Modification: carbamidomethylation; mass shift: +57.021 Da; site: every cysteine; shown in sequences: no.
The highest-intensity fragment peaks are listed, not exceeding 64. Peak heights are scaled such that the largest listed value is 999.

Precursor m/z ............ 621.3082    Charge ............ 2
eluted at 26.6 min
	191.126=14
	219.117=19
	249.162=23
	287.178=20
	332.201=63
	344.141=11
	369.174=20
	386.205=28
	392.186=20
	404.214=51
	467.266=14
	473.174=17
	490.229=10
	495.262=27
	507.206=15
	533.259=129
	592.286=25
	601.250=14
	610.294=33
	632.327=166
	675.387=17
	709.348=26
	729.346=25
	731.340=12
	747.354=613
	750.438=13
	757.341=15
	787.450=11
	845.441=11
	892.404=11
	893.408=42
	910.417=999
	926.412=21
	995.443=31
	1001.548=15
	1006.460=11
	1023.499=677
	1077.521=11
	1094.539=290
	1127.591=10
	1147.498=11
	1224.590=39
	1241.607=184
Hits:
* FALYDVEEQK	0.99
Elemental formula: C57H84N12O19; Mass error: +3.4 ppm; Share of listed intensity explained: 89%; Bonds covered: 7 of 9
Fragment assignments:
	191.126=14 ?
	219.117=19 b2
	249.162=23 ?
	287.178=20 ?
	332.201=63 b3
	344.141=11 ?
	369.174=20 ?
	386.205=28 y3-H2O
	392.186=20 internal LYD
	404.214=51 y3
	467.266=14 a4
	473.174=17 ?
	490.229=10 ?
	495.262=27 b4
	507.206=15 ?
	533.259=129 y4
	592.286=25 b5-H2O
	601.250=14 ?
	610.294=33 b5
	632.327=166 y5
	675.387=17 ?
	709.348=26 b6
	729.346=25 y6-H2O
	731.340=12 ?
	747.354=613 y6
	750.438=13 ?
	757.341=15 ?
	787.450=11 ?
	845.441=11 ?
	892.404=11 y7-H2O
	893.408=42 ?
	910.417=999 y7
	926.412=21 ?
	995.443=31 ?
	1001.548=15 ?
	1006.460=11 ?
	1023.499=677 y8
	1077.521=11 y9-NH3
	1094.539=290 y9
	1127.591=10 ?
	1147.498=11 ?
	1224.590=39 ?
	1241.607=184 prec

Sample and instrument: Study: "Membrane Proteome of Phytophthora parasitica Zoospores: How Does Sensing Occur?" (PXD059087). The origin of the sample is Phytophthora nicotianae. The sample: material: zoospore flagella membrane fraction; time: zoospore stage; medium: V8 liquid medium, then 2% water agar for 7 days, zoospores released in water; extract: membrane-enriched (Mem-PER), SDS-PAGE gel band in-gel tryptic digest. The digestion used trypsin. Spectra from timsTOF Pro.